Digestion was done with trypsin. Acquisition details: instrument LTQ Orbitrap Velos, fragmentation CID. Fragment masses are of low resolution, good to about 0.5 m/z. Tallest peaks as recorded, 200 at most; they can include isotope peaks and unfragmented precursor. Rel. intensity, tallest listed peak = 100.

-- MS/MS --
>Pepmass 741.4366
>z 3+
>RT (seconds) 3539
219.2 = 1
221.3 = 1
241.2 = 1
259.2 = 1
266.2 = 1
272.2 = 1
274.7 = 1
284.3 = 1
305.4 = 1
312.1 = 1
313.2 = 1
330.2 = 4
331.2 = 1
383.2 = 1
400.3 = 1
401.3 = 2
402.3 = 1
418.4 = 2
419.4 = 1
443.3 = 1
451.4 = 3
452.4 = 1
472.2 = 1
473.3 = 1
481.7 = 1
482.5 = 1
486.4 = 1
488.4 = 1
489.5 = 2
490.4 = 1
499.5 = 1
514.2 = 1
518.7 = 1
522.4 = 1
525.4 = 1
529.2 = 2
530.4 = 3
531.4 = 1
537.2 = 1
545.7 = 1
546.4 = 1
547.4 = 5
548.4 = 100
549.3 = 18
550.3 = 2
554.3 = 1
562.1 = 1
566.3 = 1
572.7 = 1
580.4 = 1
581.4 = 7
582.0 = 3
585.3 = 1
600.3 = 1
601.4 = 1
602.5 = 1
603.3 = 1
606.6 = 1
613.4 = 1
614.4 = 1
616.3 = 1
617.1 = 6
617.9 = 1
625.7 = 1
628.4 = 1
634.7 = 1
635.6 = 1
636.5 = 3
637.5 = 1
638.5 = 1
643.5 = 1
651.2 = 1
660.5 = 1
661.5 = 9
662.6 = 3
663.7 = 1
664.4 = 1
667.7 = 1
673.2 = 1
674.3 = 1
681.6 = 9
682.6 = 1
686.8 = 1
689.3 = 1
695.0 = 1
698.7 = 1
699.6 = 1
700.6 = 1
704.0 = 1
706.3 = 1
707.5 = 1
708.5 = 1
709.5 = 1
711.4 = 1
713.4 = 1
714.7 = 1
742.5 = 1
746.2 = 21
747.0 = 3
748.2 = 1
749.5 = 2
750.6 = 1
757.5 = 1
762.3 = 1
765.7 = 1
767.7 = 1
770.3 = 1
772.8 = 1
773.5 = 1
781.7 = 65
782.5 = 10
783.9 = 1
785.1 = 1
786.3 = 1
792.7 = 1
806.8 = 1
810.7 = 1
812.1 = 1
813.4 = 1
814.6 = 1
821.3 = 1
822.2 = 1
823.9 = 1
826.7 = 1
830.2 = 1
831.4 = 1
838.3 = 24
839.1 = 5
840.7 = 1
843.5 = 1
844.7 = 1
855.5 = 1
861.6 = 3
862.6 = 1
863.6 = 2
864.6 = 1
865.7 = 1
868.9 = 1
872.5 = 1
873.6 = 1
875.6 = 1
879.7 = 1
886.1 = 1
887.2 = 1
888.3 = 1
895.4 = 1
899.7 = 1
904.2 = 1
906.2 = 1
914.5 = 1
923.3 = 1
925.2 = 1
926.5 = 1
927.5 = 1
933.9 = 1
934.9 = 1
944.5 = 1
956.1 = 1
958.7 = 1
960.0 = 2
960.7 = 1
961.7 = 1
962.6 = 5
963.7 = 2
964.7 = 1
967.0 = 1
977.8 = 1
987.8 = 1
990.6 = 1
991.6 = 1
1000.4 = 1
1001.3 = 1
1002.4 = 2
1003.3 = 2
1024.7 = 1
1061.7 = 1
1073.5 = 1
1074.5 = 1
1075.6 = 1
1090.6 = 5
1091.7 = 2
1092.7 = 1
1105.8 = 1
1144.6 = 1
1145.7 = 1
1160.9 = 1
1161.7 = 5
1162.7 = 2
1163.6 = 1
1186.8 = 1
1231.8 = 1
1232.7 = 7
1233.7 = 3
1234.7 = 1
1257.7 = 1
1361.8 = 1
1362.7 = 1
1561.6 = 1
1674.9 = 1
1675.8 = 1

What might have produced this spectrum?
{"[iTRAQ8plex]-LAFLNVQAAEEALPK[iTRAQ8plex]": "99%"}

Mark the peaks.
548.4  y2
781.7  b12^2
838.3  b13^2
746.2  b11^2
549.3  y2 isotope
661.5  y3
681.6  b10^2
1232.7  b9
581.4  b8^2
617.1  b9^2
962.6  b6
1090.6  b7
1161.7  b8
1233.7  b9 isotope
451.4  y1
861.6  y5
662.6  y3 isotope
530.4  y2-H2O
636.5  b3
1162.7  b8 isotope
489.5  b2
749.5  b4
963.7  b6 isotope
1091.7  b7 isotope
637.5  b3 isotope
452.4  y1 isotope
862.6  y5 isotope
750.6  b4 isotope
490.4  b2 isotope
531.4  y2-H2O isotope

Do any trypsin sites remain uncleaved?
There are none.

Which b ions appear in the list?
b2, b3, b4, b6, b7, b8, b9, b10, b11, b12 and b13.

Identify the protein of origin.
Glycerol-3-phosphate dehydrogenase, mitochondrial (Gpd2, P35571, Rattus norvegicus), residues 558 to 572.

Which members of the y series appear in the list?
y1, y2, y3 and y5.